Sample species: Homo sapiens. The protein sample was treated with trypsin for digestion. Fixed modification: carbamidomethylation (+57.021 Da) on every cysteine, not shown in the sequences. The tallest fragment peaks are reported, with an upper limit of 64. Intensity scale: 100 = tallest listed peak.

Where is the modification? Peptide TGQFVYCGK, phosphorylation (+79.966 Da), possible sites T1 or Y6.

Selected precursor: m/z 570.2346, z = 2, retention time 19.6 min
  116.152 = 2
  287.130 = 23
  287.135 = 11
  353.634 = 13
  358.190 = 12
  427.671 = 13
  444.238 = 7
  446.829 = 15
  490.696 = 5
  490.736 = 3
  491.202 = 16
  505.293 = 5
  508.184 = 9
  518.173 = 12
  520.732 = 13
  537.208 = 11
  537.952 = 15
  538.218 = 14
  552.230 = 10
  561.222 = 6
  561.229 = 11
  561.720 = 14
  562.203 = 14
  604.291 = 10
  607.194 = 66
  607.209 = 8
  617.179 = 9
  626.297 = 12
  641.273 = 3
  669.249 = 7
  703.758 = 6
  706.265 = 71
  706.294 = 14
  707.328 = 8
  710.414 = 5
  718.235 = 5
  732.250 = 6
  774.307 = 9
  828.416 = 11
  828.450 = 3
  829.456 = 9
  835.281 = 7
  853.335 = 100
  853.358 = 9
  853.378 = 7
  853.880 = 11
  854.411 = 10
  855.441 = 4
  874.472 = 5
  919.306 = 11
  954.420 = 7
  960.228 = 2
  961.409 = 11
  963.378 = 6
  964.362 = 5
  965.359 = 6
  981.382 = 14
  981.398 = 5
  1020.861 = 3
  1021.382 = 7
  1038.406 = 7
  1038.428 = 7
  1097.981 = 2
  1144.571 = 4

TGQFVY[+79.9663]CGK, modified at Y6. The ion evidence from y(4) at 607.194, y(5) at 706.265 and y(6) at 853.335 matches a modified Y6 and not a modification on T1.

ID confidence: 99%
Identified fragments: [(287.14, "b(3)"), (353.63, "y(5)++"), (491.20, "y(7)++"), (561.23, "parent-H2O++"), (561.72, "parent-NH3++"), (607.19, "y(4)"), (706.27, "y(5)"), (853.34, "y(6)"), (919.31, "b(7)-NH3"), (964.36, "y(7)-NH3"), (965.36, "y(7)-NH3 13C"), (981.38, "y(7)"), (1021.38, "y(8)-NH3"), (1038.41, "y(8)")]